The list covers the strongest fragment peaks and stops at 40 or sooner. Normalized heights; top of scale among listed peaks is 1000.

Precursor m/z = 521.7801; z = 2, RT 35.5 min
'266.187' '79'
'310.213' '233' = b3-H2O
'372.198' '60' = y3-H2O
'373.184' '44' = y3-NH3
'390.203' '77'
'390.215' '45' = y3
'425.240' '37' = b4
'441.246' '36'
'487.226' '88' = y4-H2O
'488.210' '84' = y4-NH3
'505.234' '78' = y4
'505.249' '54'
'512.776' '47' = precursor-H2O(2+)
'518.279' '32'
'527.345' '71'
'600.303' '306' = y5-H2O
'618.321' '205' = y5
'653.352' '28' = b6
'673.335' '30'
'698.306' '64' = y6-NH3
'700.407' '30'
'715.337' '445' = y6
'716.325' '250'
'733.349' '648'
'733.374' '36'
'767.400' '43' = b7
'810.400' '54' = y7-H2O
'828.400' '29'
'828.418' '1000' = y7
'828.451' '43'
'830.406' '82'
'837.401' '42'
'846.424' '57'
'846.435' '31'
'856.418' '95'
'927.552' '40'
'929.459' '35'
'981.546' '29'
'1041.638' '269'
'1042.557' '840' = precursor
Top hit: TLLD(-h2o)IDNTR
Match probability: 60%
Competing matches: T(-h2o)LLDIDNTR (15%)
Neutral mass: 1041.546 Da

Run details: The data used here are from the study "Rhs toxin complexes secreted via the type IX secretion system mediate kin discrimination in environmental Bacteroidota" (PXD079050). The sample was sourced from Chryseobacterium nematophagum. Conditions of this sample: material: culture supernatant (secreted proteins); time: overnight culture; extract: TCA precipitation. The proteins underwent trypsin digestion. Note that the instrument was timsTOF HT.